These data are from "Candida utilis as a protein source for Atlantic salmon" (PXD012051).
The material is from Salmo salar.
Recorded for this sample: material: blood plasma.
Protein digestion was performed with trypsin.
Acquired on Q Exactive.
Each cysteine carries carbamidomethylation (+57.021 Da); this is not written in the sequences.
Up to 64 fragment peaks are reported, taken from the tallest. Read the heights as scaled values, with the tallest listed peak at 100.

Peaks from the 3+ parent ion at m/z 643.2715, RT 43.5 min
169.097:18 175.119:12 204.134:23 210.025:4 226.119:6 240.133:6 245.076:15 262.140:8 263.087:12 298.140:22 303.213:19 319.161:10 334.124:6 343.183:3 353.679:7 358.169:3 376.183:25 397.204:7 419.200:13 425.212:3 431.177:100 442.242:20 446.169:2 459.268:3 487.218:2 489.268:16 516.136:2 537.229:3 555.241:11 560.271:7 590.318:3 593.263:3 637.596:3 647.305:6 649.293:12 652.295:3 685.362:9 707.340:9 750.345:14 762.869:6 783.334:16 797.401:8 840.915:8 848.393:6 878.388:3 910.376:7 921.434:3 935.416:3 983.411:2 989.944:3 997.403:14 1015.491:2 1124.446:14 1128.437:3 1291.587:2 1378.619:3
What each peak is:
ion	m/z
y(2) +GK	204.134
y(3) +N[+0.9840]	319.161
y(4) +G	376.183
y(5) +L	489.268
y(6) +C	649.293
y(7) +T	750.345
y(8) +C	910.376
y(9) +S	997.403
y(4)-18	358.169
b(5)-17	555.241
b(6)-17	652.295
b(7)-17	783.334
precursor-17^3+	637.596
internal CLGN[+0.9840]	446.169
Candidate: QEEKGPMMSCTCLGN[+0.9840]GK [99%]
Modified residues: deamidation on N15
Error: -0.9 ppm
Share of listed intensity explained: 29%
Bonds covered: 8 of 16